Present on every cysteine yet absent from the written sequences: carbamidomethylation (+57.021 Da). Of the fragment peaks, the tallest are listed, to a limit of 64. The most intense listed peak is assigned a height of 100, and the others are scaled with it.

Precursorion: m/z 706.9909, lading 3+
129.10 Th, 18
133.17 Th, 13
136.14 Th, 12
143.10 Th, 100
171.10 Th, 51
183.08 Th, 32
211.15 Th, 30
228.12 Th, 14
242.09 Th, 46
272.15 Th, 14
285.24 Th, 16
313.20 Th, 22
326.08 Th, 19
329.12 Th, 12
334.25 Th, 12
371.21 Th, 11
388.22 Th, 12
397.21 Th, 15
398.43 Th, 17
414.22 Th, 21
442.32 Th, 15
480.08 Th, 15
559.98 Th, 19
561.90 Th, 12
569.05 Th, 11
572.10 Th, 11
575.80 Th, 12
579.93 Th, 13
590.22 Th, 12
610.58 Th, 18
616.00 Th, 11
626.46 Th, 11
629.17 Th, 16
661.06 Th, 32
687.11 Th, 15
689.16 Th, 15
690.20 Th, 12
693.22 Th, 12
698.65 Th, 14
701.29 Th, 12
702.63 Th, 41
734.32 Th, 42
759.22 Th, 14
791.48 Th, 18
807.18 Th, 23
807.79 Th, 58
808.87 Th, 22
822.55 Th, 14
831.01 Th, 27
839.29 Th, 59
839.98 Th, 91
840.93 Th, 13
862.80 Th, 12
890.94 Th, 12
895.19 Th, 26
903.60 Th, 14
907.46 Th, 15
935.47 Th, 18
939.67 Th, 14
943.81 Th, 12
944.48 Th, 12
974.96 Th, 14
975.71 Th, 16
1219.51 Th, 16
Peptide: GIAAEPLFTGYCNHEHRM[+15.9949]
Confidence in the match: about even
Runners-up: GIAAEPLFTGYCNH[+15.9949]EHRM, less likely
Too few site-determining ions to place the modification firmly.
Protein match: Beta-hexosaminidase subunit beta (HEXB, Q29548) | Protein positions: 514-531 | Organism: Sus scrofa | Observed mass: 2117.951 Da
Interpreted peaks (first sequence):
imm(Y) 136.14
a2 143.10
b2 171.10
b3 242.09
b4 313.20
a5 414.22
y9 2+ 610.58
y10 2+ 661.06
parent-H2O 3+ 701.29
y11 2+ 734.32
b15 2+ 831.01
y6 839.29
y15 2+ 939.67
y16 2+ 974.96
y9 1219.51

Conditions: The biological material was derived from Sus scrofa domesticus. Sample details: strain: Duroc; material: seminal plasma extracellular vesicles; method: nano-LC C18, Orbitrap Fusion Lumos, positive mode, data-dependent acquisition. The proteins underwent trypsin digestion. Fragmentation was carried out by HCD. Fragment masses are of low resolution, good to about 0.5 m/z.